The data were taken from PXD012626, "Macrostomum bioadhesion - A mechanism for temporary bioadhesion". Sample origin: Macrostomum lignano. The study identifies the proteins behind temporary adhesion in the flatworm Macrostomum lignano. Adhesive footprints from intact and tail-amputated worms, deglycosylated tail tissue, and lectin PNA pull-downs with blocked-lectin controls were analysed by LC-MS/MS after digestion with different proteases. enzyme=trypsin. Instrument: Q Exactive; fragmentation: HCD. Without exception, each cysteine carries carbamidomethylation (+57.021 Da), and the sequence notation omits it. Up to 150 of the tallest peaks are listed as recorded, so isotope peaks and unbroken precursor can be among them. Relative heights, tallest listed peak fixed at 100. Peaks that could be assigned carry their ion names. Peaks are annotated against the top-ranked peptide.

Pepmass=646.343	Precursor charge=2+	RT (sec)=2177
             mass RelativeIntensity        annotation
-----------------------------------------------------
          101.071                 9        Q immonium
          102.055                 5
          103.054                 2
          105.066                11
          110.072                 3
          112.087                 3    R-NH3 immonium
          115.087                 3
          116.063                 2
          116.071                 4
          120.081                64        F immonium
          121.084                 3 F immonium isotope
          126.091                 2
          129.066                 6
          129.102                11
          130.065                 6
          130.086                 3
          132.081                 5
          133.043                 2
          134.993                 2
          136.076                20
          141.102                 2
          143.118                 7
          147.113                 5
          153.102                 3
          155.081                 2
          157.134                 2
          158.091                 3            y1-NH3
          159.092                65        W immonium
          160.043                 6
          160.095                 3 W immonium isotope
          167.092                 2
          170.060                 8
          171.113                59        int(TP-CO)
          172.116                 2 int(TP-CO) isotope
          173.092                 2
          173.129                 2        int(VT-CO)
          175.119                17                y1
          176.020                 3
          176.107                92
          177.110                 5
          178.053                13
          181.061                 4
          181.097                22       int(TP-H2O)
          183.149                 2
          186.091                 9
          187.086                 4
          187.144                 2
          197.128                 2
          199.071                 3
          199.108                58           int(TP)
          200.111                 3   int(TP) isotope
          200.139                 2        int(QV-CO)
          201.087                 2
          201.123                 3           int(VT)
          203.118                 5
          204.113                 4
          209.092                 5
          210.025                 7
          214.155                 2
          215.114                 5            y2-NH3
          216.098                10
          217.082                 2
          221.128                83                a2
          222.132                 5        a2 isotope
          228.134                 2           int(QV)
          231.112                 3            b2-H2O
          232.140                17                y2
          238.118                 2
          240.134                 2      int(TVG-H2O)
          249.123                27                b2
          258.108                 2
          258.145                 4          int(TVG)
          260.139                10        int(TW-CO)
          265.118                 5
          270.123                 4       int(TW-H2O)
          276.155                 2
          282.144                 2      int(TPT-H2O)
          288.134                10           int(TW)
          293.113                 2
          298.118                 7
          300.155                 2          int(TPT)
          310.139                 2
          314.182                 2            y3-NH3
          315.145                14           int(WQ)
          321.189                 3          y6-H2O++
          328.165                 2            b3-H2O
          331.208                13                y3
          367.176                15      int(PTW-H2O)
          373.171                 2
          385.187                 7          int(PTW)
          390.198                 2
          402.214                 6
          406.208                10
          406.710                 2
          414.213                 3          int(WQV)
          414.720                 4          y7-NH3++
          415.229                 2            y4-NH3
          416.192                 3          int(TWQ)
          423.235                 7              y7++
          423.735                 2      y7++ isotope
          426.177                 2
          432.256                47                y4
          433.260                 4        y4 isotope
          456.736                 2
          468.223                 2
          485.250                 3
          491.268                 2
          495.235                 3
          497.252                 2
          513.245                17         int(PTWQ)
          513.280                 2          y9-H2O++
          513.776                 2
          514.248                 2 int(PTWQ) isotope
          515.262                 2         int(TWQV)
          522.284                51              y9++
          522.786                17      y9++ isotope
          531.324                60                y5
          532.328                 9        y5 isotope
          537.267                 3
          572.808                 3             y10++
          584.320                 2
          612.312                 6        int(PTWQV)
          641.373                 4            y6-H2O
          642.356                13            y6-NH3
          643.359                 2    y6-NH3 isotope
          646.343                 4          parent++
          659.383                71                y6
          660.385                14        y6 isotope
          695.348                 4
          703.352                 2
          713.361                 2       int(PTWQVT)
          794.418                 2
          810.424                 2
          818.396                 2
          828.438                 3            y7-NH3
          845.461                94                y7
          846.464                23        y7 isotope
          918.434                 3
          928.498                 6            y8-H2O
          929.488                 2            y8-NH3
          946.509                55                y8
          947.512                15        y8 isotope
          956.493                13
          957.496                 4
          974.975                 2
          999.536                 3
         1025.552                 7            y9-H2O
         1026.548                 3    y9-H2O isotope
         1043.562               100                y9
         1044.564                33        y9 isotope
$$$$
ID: FTPTWQVTVGR
P(correct): 0.99
Molecular formula: C60H90N16O16 | Monoisotopic mass: 1290.6721 Da | Bonds covered: 10 of 10 | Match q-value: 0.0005